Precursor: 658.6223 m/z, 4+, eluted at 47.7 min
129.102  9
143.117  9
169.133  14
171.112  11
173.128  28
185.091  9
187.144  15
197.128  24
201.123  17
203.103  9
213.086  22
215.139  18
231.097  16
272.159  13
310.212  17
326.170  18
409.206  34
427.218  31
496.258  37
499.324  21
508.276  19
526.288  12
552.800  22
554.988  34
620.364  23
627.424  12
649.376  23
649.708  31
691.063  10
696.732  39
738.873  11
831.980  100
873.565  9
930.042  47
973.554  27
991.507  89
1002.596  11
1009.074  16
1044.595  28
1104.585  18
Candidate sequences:
1) ETITVAASPVPHAEILEFVKPALAK (prob. 90%)
Modified residues: none
Theoretical neutral mass: 2630.4683 Da
Error: -3.1 ppm
Order taken from the database: E1-T2, I3-V5, P9-V10, P11-L16, F18-V19, P21-K25
Peak assignments: 831.980 is y15++, 930.042 is y17++, 696.732 is y20+++, 554.988 is y15+++, 649.708 is y18+++ isotope, 427.218 is b4-H2O+, 1044.595 is y20++, 973.554 is y18++, 197.128 is PV internal, 649.376 is y18+++, 620.364 is y17+++, 213.086 is b2-H2O+, 499.324 is y5+, 215.139 is TI internal, 326.170 is b3-H2O+, 201.123 is y2-NH3+, 231.097 is b2+, 1009.074 is y19++, 187.144 is TI-CO internal, 169.133 is PV-CO internal, 272.159 is TVA internal, 627.424 is y6+, 526.288 is b5-H2O+, 1002.596 is y9+, 171.112 is VA internal, 203.103 is a2+, 873.565 is y8+, 185.091 is SP internal, 143.117 is VA-CO internal, 129.102 is y1-H2O+

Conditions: The proteins were cleaved with trypsin. Spectra from LTQ Orbitrap Elite, fragmentation method HCD.